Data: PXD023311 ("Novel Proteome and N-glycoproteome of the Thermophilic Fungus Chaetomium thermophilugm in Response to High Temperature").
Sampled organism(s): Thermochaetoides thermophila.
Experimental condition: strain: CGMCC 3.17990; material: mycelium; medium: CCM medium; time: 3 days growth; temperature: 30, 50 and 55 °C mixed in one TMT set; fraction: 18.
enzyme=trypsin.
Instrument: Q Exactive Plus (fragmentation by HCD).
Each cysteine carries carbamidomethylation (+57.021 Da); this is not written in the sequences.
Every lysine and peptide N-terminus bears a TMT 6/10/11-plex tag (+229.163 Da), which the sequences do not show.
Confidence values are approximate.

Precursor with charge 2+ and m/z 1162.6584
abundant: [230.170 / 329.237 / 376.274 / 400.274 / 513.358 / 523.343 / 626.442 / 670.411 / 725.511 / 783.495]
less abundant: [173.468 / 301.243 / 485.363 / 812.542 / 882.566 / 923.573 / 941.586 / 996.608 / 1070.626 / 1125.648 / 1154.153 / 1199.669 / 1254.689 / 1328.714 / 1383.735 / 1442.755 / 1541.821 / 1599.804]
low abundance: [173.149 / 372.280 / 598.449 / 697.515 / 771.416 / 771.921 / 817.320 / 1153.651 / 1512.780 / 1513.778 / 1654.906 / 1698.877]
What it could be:
* VALLVSEEEENVIFFK [99%]
Elemental formula: C103[13C]8H176N20[15N]2O31 | Bonds covered: 15 of 15 | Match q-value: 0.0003 | Source protein: Fructose-1,6-bisphosphatase (CTHT_0042460, G0SAJ0) | Residues: 101-116 | Protein's organism: Chaetomium thermophilum
What each peak is:
mz,ion
376.274,y1
523.343,y2
670.411,y3
783.495,y4
882.566,y5
996.608,y6
1125.648,y7
1254.689,y8
1383.735,y9
1512.780,y10
1599.804,y11
1698.877,y12
329.237,b1
400.274,b2
513.358,b3
626.442,b4
725.511,b5
812.542,b6
941.586,b7
1070.626,b8
1199.669,b9
1328.714,b10
1442.755,b11
1541.821,b12
1654.906,b13
923.573,b7-H2O
301.243,a1
372.280,a2
485.363,a3
598.449,a4
697.515,a5
1153.651,p-H2O^2
1154.153,p-NH3^2
230.170,tag ion
1513.778,y10 isotope